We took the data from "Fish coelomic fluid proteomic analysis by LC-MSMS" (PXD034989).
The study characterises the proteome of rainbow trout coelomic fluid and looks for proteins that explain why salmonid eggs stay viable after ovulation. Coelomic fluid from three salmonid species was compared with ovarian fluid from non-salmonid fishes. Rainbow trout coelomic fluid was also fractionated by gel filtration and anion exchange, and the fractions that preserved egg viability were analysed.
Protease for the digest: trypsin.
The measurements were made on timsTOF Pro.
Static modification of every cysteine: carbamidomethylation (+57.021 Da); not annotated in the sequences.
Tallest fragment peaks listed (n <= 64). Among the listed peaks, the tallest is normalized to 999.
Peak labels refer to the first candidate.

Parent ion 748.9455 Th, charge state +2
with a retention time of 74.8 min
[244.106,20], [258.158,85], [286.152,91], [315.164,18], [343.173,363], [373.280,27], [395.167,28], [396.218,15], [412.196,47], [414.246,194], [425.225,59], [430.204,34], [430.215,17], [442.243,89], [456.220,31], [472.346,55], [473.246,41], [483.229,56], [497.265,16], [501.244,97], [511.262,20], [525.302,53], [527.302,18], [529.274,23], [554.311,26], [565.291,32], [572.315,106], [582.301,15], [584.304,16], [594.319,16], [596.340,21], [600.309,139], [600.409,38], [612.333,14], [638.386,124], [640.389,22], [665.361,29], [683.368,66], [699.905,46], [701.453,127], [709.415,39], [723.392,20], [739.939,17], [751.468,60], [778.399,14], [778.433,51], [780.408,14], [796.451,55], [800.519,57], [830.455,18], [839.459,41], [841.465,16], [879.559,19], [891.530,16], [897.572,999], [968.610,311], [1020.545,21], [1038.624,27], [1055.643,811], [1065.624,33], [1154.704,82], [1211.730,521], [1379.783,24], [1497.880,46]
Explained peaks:
373.280	y3
472.346	y4
600.409	y5
701.453	y6
800.519	y7
897.572	y8
968.610	y9
1055.643	y10
1154.704	y11
1211.730	y12
286.152	b2
343.173	b3
442.243	b4
529.274	b5
600.309	b6
879.559	y8-H2O
1038.624	y10-NH3
1379.783	y13-H2O
511.262	b5-H2O
582.301	b6-H2O
258.158	a2
414.246	a4
572.315	a6
739.939	precursor-H2O²⁺
244.106	internal WG
315.164	internal GVSA
430.204	internal WGVS
525.302	internal PVTQV
638.386	internal PVTQVI
Candidate: VWGVSAPVTQVIIK
Probability: 99%
Other contenders: none
Modifications: none
Theoretical neutral mass: 1495.8762 Da
Precursor mass error: +0.1 ppm
Intensity explained: 79%
Observed mass: 1495.876 Da
Order taken from the database: V1-W2, I12-K14